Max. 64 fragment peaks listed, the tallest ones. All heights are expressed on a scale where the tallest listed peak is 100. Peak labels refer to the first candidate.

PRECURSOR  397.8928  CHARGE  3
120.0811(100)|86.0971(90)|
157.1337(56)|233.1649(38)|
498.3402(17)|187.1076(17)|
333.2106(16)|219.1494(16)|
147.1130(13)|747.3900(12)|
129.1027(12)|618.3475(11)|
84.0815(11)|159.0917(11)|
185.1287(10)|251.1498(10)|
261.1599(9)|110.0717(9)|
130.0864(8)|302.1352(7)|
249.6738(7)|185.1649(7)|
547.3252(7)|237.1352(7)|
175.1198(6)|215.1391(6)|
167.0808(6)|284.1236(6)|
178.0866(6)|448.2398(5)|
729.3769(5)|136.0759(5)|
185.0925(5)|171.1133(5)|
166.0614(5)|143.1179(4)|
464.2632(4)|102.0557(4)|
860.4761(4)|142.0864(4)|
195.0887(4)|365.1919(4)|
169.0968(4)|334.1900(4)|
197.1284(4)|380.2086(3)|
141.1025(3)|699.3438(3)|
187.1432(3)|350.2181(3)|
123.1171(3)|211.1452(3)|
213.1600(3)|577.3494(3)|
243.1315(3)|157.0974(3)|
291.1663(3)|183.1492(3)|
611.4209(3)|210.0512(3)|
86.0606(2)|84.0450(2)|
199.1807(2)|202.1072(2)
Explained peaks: [(120.0811, "F immonium"), (86.0971, "L/I immonium"), (157.1337, "a2"), (233.1649, "int IF-CO"), (333.2106, "y2"), (147.1130, "y1"), (747.3900, "y6"), (129.1027, "y1-H2O"), (618.3475, "y5"), (84.0815, "K-NH3 immonium"), (185.1287, "b2"), (261.1599, "int IF"), (130.0864, "y1-NH3"), (302.1352, "int DK[Carboxymethyl]"), (448.2398, "y3"), (729.3769, "y6-H2O"), (171.1133, "int GL"), (143.1179, "int GL-CO"), (102.0557, "E immonium"), (860.4761, "y7"), (365.1919, "y6-H2O²⁺"), (84.0450, "E-H2O immonium")]
Call: AIFLEGLDK[Carboxymethyl]K
Estimated probability: 0.75
Observed mass: 1190.657 Da

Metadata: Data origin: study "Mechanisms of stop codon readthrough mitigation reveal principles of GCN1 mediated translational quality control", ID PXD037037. Species in the dataset: Caenorhabditis elegans and Homo sapiens. Cleaved with trypsin. Mass spectrometer Q Exactive HF, fragmentation HCD.